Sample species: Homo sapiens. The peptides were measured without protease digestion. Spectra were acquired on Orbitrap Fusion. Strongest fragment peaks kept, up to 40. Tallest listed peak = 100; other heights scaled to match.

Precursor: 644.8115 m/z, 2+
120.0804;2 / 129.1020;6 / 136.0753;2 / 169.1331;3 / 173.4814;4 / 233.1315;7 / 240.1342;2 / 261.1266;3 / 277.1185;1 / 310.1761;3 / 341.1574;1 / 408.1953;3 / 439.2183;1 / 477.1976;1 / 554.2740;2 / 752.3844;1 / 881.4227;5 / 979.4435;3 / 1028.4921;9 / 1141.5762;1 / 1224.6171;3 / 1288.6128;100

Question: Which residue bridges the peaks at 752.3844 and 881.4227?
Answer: Observed 129.0383, residue mass 129.0426, matched to glutamate (E).

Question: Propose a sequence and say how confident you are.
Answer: M[+15.9949]LFEEALEKY (very high, 99%)

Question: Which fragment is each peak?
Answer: {"310.1761": "y2", "439.2183": "y3", "752.3844": "y6", "881.4227": "y7", "1028.4921": "y8", "1141.5762": "y9", "261.1266": "b2", "408.1953": "b3", "979.4435": "b8", "554.2740": "b9++", "233.1315": "a2", "1288.6128": "prec", "477.1976": "internal FEEA", "120.0804": "immonium F", "136.0753": "immonium Y"}

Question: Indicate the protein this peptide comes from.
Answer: Metastasis-associated protein MTA2 (MTA2, O94776), residues 274 to 283.